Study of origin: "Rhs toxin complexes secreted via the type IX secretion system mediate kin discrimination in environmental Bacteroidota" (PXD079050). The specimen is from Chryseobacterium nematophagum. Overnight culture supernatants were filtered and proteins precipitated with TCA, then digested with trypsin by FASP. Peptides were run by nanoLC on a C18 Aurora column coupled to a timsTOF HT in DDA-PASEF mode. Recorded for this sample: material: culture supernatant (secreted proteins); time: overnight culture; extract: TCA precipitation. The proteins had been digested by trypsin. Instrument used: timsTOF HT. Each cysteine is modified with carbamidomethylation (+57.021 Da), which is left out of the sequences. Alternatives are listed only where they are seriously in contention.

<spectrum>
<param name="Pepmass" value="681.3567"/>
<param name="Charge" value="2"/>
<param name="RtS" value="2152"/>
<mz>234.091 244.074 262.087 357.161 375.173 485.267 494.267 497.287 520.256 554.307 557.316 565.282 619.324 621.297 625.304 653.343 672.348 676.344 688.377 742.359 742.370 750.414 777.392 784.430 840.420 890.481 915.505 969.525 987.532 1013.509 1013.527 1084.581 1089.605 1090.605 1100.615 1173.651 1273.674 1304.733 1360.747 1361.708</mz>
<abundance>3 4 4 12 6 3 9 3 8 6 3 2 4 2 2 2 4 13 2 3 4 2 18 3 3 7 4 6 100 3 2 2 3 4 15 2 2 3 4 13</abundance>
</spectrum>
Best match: CTLPLTGVNCVK
How sure: 0.99
Alternatives: none
Modified residues: only the fixed ones
Mass error: +10.7 ppm
Intensity explained: 73%
Backbone bonds with an ion: 7 of 11
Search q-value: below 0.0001
Order not fixed by the main ion series: C1-T2, N9-K12
Annotated peaks: 520.256 y4; 619.324 y5 +V; 676.344 y6 +G; 777.392 y7 +T; 890.481 y8 +L; 987.532 y9 +P; 494.267 y9++; 1100.615 y10 +L; 262.087 b2 +CT; 375.173 b3 +L; 969.525 y9-H2O; 485.267 y9-H2O++; 244.074 b2-H2O; 357.161 b3-H2O; 234.091 a2; 672.348 precursor-H2O++